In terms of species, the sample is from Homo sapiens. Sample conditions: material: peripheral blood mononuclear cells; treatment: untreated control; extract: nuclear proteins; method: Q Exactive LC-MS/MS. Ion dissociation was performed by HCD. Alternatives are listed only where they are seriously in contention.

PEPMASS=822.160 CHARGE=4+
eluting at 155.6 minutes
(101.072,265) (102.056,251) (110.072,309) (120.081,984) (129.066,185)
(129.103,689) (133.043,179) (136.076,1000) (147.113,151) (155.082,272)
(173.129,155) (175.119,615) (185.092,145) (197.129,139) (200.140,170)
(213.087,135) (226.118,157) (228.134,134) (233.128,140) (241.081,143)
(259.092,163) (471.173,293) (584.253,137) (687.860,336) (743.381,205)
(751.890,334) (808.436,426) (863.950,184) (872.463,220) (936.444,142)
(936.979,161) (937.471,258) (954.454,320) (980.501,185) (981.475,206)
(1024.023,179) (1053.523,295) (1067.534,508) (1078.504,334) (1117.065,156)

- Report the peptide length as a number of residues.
  Number of residues: 28.

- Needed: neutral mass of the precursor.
  3284.611 Da, obtained as 4 × (m/z − 1.00728).

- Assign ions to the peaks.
  101.072 = Q immonium, 102.056 = E immonium, 133.043 = C(cam) immonium, 175.119 = y(1), 185.092 = a(2), 200.140 = internal-LN-CO, 213.087 = b(2), 228.134 = internal-LN, 241.081 = internal-EE-H2O, 259.092 = internal-EE, 471.173 = b(4), 584.253 = b(5), 687.860 = y(11)++, 743.381 = y(12)-NH3++, 751.890 = y(12)++, 808.436 = y(13)++, 863.950 = y(14)-NH3++, 872.463 = y(14)++, 936.444 = b(8)-H2O, 936.979 = y(15)++, 954.454 = b(8), 980.501 = y(16)++, 1024.023 = y(17)++, 1053.523 = b(9), 1067.534 = y(18)++, 1117.065 = y(19)++

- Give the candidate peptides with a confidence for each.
  (-17.03)-QTEELNKQVVSSSEQLQSC(+57.02)QAEIIELRR (0.90)

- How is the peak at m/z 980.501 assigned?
  At m/z 980.501: y(16)++, corresponding to the last 16 residues (SEQLQSCQAEIIELRR), charge 2+.

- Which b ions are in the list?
  b2, b4, b5, b8 and b9.

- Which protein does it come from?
  Keratin, type I cuticular Ha4 (KRT34, O76011), residues 250 to 277.

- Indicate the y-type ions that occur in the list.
  y1, y11, y12, y13, y14, y15, y16, y17, y18 and y19.